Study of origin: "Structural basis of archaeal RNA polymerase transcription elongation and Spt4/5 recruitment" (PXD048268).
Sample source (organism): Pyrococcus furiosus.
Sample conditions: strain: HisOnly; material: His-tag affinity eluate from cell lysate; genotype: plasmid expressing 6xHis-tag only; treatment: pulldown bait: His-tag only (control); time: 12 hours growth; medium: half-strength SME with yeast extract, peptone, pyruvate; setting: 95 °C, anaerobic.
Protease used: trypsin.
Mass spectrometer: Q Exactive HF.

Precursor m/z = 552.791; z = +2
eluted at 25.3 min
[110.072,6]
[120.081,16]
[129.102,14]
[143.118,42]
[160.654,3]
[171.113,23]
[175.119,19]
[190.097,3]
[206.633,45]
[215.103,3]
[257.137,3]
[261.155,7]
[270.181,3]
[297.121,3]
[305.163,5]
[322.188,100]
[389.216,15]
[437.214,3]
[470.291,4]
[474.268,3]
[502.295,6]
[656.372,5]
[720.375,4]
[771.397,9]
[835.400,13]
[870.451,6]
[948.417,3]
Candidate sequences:
1) GLVDAM(+15.99)IGANK | confident
Mods: oxidation on M6 | Chemical formula: C46H81N13O16S | Matched intensity: 39% | Bonds covered: 6 of 10 | Order taken from the database: G1-L2, A5-M6, G8-A9, N10-K11
Labelled peaks: y1-18 (129.102); a2 (143.118); b2 (171.113); y2 (261.155); b3 (270.181); y4 (389.216); y5 (502.295); y7-64 (656.372); y7 (720.375); y8-64 (771.397); y8 (835.400)